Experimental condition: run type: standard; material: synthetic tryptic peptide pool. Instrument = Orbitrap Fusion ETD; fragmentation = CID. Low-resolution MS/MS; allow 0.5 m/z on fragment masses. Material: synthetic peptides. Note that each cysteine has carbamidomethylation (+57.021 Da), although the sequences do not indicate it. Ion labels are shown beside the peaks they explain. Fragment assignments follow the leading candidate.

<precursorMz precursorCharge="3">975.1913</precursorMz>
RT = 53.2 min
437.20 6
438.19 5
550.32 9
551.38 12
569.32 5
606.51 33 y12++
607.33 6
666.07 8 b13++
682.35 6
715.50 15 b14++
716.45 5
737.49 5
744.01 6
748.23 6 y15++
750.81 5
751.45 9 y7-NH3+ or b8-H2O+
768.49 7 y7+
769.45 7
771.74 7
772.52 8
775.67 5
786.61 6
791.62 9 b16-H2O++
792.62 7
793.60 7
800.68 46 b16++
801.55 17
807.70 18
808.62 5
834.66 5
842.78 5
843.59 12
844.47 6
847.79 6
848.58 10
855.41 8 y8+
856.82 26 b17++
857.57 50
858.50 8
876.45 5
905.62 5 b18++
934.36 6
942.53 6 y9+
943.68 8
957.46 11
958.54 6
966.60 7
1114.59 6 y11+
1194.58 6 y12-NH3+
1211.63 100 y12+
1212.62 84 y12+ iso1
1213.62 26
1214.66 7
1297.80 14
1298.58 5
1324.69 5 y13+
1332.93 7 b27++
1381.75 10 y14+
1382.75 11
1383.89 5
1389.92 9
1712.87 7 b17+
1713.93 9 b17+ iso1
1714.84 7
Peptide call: LGHGAFGEVYEGLVIGLPGDSSPLQVAIK
ID confidence: fairly confident
Mods: none; Molecular formula: C134H211N33O40; Calculated monoisotopic mass: 2922.5491 Da; Precursor mass error: +1.0 ppm; Explained intensity: 52%; Backbone bonds with an ion: 10 of 28